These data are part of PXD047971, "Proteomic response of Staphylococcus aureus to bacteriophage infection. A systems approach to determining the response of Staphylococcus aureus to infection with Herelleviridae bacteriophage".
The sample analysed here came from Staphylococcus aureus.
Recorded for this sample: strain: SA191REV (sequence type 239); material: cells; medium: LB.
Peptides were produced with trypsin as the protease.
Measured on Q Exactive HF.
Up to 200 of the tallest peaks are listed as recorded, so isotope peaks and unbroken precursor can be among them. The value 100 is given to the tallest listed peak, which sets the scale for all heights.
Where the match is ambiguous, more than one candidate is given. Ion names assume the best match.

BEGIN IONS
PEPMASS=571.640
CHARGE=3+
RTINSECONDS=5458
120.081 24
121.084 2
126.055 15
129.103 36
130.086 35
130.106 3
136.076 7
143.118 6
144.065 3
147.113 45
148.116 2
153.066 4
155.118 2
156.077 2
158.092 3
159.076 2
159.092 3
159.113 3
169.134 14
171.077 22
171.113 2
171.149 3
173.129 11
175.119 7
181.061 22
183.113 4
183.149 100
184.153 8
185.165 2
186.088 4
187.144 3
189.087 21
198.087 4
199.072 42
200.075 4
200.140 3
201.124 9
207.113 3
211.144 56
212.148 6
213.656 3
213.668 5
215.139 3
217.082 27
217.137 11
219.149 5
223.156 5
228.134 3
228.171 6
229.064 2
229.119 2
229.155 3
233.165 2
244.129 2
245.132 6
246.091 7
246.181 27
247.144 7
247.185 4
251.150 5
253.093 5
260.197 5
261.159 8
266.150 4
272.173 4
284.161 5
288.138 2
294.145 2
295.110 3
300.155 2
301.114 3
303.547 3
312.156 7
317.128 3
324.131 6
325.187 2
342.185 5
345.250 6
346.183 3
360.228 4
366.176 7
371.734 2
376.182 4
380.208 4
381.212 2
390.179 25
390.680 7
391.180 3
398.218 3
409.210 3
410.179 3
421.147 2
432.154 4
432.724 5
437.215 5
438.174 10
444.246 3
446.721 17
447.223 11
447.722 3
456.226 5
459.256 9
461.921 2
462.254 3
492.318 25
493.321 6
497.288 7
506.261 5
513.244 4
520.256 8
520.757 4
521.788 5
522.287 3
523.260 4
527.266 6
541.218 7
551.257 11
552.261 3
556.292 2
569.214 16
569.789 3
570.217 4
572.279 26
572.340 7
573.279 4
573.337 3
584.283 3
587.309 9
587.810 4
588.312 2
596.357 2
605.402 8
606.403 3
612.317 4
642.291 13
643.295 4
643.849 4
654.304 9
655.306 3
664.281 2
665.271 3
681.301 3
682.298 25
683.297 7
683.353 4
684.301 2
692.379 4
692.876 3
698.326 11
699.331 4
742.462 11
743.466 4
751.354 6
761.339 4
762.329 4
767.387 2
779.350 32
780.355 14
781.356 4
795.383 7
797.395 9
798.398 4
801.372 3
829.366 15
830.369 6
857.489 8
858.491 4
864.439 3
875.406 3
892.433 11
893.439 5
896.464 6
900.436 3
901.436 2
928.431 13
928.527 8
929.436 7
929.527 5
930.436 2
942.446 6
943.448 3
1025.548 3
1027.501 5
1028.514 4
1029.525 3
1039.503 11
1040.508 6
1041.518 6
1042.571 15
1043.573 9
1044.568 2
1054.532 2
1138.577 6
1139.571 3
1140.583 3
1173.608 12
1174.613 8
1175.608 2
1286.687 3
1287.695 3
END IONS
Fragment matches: y1 147.113, y2 246.181, y3 345.250, y3(2+) 173.129, y4 492.318, y5 605.402, y6 742.462, y6(2+) 371.734, y7 857.489, y8 928.527, y9 1042.571, y9(2+) 521.788, y10 1173.608, y10(2+) 587.309, y11 1286.687, y11(2+) 643.849, y12(2+) 692.379, y12(3+) 461.921, b2 217.082, y1-H2O 129.103, y1-NH3 130.086, y2-H2O 228.171, y2-NH3 229.155, y9-NH3 1025.548, b2-H2O 199.072, b3-H2O 312.156, b4-H2O 409.210, a2 189.087, int(NAD) 301.114, int(MNA) 317.128, int(ADH) 324.131, int(PLM) 342.185, int(IFV) 360.228, int(DHI) 366.176, int(HIF) 398.218, int(MNAD) 432.154, int(ADHI) 437.215, int(NADH) 438.174, int(PLMN) 456.226, int(HIFV) 497.288, int(DHIF) 513.244, int(PLMNA) 527.266, int(PLMNAD) 642.291, F immonium 120.081, F immonium isotope 121.084, y1-H2O isotope 130.106, y1 isotope 148.116, b2-H2O isotope 200.075, y2 isotope 247.185, y12(3+) isotope 462.254, y4 isotope 493.321, y9(2+) isotope 522.287, y10(2+) isotope 587.810, y10(2+) 2nd isotope 588.312, y5 isotope 606.403, int(PLMNAD) isotope 643.295, y12(2+) isotope 692.876, y6 isotope 743.466, y7 isotope 858.491, y8 isotope 929.527, y9 isotope 1043.573, y9 2nd isotope 1044.568, y10 isotope 1174.613, y10 2nd isotope 1175.608, y11 isotope 1287.695
Best candidate: ESIPLMNADHIFVVK
Confidence: 99%
Alternatives: n/a
PTMs: none; Chemical formula: C78H125N19O22S; Theoretical neutral mass: 1711.8967 Da; Neutral mass: 1711.898 Da; Stretches of unproven order: E1-S2